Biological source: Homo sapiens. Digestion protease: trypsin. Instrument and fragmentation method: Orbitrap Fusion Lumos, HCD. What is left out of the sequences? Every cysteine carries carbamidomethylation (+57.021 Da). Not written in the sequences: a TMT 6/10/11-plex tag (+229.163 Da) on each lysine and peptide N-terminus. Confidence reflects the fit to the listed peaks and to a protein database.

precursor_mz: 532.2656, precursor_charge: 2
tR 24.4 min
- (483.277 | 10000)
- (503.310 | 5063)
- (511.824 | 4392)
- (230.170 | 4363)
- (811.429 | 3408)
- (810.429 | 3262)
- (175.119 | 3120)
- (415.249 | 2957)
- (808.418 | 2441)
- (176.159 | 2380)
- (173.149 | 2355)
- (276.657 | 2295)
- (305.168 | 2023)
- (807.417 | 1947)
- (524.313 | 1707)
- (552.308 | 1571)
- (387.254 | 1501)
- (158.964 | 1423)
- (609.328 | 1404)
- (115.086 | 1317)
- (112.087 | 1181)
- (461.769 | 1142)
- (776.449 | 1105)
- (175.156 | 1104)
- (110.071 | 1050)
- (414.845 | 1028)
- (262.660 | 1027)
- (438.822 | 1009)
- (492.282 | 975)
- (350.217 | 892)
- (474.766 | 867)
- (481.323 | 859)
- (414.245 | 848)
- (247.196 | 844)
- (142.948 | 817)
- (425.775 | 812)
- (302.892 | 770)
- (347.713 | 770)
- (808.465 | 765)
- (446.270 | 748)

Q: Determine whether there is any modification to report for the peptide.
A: Yes. Present: phosphorylation on S7.

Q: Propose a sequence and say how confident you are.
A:
1. GGAHGLS[Phospho]R (confidence 90%)

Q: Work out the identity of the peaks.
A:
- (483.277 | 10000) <p-H3PO4++>
- (503.310 | 5063) <unassigned>
- (511.824 | 4392) <unassigned>
- (230.170 | 4363) <cleaved tag>
- (811.429 | 3408) <unassigned>
- (810.429 | 3262) <unassigned>
- (175.119 | 3120) <y1+>
- (415.249 | 2957) <b3+>
- (808.418 | 2441) <unassigned>
- (176.159 | 2380) <unassigned>
- (173.149 | 2355) <unassigned>
- (276.657 | 2295) <b4++>
- (305.168 | 2023) <b5++>
- (807.417 | 1947) <unassigned>
- (524.313 | 1707) <a4+>
- (552.308 | 1571) <b4+>
- (387.254 | 1501) <a3+>
- (158.964 | 1423) <unassigned>
- (609.328 | 1404) <b5+>
- (115.086 | 1317) <unassigned>
- (112.087 | 1181) <imm(R-NH3)>
- (461.769 | 1142) <unassigned>
- (776.449 | 1105) <unassigned>
- (175.156 | 1104) <unassigned>
- (110.071 | 1050) <imm(H)>
- (414.845 | 1028) <unassigned>
- (262.660 | 1027) <unassigned>
- (438.822 | 1009) <unassigned>
- (492.282 | 975) <unassigned>
- (350.217 | 892) <unassigned>
- (474.766 | 867) <unassigned>
- (481.323 | 859) <unassigned>
- (414.245 | 848) <y4-H3PO4+>
- (247.196 | 844) <unassigned>
- (142.948 | 817) <unassigned>
- (425.775 | 812) <unassigned>
- (302.892 | 770) <unassigned>
- (347.713 | 770) <unassigned>
- (808.465 | 765) <unassigned>
- (446.270 | 748) <unassigned>

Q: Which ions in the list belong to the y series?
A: y1.

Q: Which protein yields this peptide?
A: Transmembrane protein 184B (TMEM184B, Q9Y519), residues 378 to 385.

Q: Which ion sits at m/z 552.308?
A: m/z 552.308 is due to b4+, that is, the first 4 residues (GGAH), charge 1+.

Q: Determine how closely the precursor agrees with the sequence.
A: Error -0.8 ppm vs. calculated m/z 532.2660.